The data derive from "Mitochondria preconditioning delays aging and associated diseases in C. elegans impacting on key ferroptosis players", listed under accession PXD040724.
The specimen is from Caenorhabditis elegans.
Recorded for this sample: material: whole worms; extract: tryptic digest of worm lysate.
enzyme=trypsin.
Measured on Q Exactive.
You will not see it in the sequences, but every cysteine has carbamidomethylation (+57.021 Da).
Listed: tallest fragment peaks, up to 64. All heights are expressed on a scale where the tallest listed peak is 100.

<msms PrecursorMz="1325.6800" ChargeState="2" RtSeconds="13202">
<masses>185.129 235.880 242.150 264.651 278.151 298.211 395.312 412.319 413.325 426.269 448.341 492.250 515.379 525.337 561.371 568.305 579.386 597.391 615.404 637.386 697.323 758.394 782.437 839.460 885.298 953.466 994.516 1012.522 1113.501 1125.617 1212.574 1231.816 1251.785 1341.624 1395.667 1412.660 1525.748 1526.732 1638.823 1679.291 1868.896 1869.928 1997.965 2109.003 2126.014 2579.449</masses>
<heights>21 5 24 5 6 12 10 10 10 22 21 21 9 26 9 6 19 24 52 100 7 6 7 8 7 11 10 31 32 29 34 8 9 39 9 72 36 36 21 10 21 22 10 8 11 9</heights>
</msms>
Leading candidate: AIIQVQETELLAEVCNTVFDVMK
Est. probability: 0.99
Matched intensity: 55%
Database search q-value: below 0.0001
Protein: Anamorsin homolog (T20B12.7, P41847)
Residues: 57-79
Stretches of unproven order: A1-I2, T8-E9, N16-F19, D20-V21, M22-K23
Ions assigned: 1412.660 y12 | 1341.624 y11 | 1525.748 y13 | 1212.574 y10 | 1113.501 y9 | 1012.522 b9 | 1125.617 b10 | 525.337 b5 | 242.150 int. IQ | 426.269 b4 | 1868.896 y16 | 492.250 y4 | 1638.823 y14 | 185.129 b2 | 298.211 b3 | 953.466 y8 | 2126.014 y18 | 1997.965 y17 | 994.516 b9-H2O | 2109.003 y18-NH3 | 782.437 b7 | 278.151 y2